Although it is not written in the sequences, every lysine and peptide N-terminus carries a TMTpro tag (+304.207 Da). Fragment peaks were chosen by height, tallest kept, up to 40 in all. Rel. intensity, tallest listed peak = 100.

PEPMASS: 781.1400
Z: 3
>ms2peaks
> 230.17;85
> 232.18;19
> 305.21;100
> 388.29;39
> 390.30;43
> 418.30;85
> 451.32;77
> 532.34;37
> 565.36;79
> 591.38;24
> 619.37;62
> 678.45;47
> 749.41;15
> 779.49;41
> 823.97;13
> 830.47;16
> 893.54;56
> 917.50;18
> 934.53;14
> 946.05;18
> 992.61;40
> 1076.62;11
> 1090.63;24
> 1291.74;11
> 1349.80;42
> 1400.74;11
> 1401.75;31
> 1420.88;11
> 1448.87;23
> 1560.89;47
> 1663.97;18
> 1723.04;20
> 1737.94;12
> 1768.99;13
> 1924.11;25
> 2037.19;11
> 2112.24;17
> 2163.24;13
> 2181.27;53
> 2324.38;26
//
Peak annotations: whole tag (305.21), a1 (390.30), b1 (418.30), y1 (451.32), b2 (532.34), y2 (565.36), a3 (591.38), b3 (619.37), y3 (678.45), y4 (779.49), b10-NH3^2 (823.97), b5 (830.47), y5 (893.54), b6 (917.50), b12^2 (946.05), y6 (992.61), b7 (1349.80), a8 (1420.88), b8 (1448.87), b10 (1663.97), y10 (1723.04), y12 (1924.11)
Peptide call: INSPNSKVNTLNK
Assignment confidence: 0.99
Mods: only the fixed ones
Elemental formula: C84[13C]21H180N22[15N]6O30
Calculated mass: 2340.3947 Da
Error: +1.5 ppm
Intensity explained: 66%
Cleavages seen: 11 of 12
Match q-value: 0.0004
Neutral mass: 2340.398 Da
Order not fixed by the main ion series: P4-N5

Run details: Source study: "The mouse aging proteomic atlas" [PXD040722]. The sample is from Mus musculus. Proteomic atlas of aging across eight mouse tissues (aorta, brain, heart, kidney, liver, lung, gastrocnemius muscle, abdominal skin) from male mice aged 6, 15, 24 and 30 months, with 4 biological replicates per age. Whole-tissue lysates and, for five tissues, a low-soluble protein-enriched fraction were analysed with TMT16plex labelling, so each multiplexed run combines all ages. Recorded for this sample: strain: C57BL/6J; genotype: wild type; mixed in run: ages 6, 15, 24 and 30 months. The protein sample was treated with trypsin for digestion. Spectra from Orbitrap Fusion Lumos.